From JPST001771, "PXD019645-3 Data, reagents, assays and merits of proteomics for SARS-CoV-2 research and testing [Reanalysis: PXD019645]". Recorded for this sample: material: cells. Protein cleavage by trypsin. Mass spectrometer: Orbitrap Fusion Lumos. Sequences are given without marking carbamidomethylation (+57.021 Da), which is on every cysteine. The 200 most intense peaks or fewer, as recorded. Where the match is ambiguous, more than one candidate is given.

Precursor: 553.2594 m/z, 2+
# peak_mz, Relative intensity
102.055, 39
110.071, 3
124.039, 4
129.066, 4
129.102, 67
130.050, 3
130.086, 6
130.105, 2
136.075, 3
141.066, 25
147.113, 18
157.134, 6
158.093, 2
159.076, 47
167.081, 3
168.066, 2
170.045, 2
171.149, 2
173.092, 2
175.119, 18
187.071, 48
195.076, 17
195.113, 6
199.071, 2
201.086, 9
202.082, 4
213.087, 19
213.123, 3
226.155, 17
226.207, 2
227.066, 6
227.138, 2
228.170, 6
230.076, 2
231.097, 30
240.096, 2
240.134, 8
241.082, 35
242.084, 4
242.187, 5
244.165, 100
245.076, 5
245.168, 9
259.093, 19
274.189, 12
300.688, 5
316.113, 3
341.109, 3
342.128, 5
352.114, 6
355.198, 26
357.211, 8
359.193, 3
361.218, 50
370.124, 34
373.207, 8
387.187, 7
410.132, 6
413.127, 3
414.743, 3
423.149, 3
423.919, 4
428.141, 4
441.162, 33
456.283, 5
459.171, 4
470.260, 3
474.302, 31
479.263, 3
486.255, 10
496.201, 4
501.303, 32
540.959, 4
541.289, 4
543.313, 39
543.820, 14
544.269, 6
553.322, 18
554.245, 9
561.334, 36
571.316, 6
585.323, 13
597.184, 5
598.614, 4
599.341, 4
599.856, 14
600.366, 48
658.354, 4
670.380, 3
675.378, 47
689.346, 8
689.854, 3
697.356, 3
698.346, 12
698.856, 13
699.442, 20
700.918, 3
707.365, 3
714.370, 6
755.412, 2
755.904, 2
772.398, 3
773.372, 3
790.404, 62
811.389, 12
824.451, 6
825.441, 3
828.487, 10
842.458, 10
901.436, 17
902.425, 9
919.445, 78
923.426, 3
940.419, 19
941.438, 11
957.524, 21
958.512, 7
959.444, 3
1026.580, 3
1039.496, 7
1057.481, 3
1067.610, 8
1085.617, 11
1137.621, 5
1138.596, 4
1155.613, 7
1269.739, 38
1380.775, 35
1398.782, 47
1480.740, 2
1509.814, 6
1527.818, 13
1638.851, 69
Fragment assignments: y1 at 175.119 | y2 at 274.189 | y3 at 361.218 | y4 at 474.302 | y5 at 561.334 | y6 at 675.378 | y7 at 790.404 | y8 at 919.445 | b2 at 187.071 | b3 at 316.113 | y1-NH3 at 158.093 | y6-NH3 at 658.354 | y7-H2O at 772.398 | y7-NH3 at 773.372 | y8-H2O at 901.436 | y8-NH3 at 902.425 | b4-H2O at 413.127 | a2 at 159.076 | immonium E at 102.055
Assignment: GEEDNSLSVR
Chance of being right: 99%
Also possible: none
Mods: none
Chemical formula: C43H72N14O20
Monoisotopic mass: 1104.5047 Da
Explained intensity: 28%
Stretches of unproven order: G1-E2